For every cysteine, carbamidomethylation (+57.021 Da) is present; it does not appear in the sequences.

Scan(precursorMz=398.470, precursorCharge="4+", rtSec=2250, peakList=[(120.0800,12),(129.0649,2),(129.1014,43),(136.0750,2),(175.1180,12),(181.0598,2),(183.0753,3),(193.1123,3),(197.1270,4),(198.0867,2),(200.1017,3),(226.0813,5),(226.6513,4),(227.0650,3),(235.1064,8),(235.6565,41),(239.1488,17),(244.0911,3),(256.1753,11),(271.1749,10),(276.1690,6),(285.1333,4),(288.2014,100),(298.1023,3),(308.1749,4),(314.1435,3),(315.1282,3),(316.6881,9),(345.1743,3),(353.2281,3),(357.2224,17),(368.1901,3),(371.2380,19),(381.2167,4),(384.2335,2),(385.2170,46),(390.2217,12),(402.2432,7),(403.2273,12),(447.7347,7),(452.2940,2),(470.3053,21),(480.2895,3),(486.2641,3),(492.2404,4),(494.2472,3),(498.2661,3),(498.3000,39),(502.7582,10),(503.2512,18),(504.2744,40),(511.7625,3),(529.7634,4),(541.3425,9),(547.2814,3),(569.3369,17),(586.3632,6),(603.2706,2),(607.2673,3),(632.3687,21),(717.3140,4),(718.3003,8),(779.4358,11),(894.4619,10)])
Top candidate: VREIAQDFKTDLR
How sure: 99%
Could also be: none in contention
Modifications: none
Measured neutral mass: 1589.851 Da
Peak annotations:
mz,ion
120.0800,b2-17^2
175.1180,y1
193.1123,b3^2
200.1017,AQ internal
239.1488,b2-17
244.0911,QD internal
256.1753,b2
271.1749,y2-17
276.1690,b5-18^2
288.2014,y2
308.1749,y5-17^2
315.1282,AQD internal
316.6881,y5^2
345.1743,KTD internal
357.2224,a3
368.1901,b3-17
381.2167,y6-18^2
385.2170,b3
390.2217,y6^2
403.2273,y3
447.7347,y7^2
470.3053,a4
480.2895,b4-18
486.2641,y4-18
492.2404,DFKT internal
498.3000,b4
502.7582,y8-18^2
503.2512,y8-17^2
504.2744,y4
511.7625,y8^2
541.3425,a5
547.2814,y9^2
569.3369,b5
632.3687,y5
779.4358,y6
894.4619,y7

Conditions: Organism(s): Homo sapiens. Conditions of this sample: clinical group: histologically normal; time: fetal; material: liver; extract: basic reversed-phase peptide fractionation; method: basic reversed-phase fractionation, LTQ Orbitrap Elite; fraction: 02. Spectra were acquired by HCD fragmentation.